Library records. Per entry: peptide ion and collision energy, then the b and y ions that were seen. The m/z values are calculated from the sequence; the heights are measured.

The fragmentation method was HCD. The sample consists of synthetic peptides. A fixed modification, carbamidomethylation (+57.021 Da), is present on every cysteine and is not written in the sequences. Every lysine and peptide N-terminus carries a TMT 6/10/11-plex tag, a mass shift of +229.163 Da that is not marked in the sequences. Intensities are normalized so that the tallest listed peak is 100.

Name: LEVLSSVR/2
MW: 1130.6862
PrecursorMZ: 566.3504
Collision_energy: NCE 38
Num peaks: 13
175.119 100 y1
274.187 8 y2
343.254 24 b1
361.219 5 y3
448.251 8 y4
472.297 34 b2
561.336 10 y5
571.365 43 b3
660.404 17 y6
684.449 20 b4
771.481 15 b5
789.446 20 y7
858.513 16 b6

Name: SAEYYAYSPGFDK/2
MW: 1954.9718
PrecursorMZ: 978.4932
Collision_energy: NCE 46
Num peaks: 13
317.202 44 b1
376.276 48 y1
388.239 38 b2
491.303 8 y2
517.282 100 b3
638.371 3 y3
680.345 47 b4
695.393 5 y4
792.445 11 y5
843.409 21 b5
879.477 2 y6
914.446 10 b6
1077.509 1 b7

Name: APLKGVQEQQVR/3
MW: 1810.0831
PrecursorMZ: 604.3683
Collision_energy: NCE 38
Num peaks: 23
175.119 53 y1
274.187 6 y2
301.207 80 b1
398.260 3 b2
402.246 4 y3
434.805 19 b4^2+
463.315 21 b5^2+
511.344 5 b3
512.850 38 b6^2+
530.305 22 y4
576.879 33 b7^2+
641.400 34 b8^2+
650.880 11 y9^2+
659.347 6 y5
705.429 21 b9^2+
707.422 5 y10^2+
755.949 100 y11^2+
769.459 20 b10^2+
787.406 11 y6
818.993 9 b11^2+
868.602 1 b4
886.474 3 y7
943.496 14 y8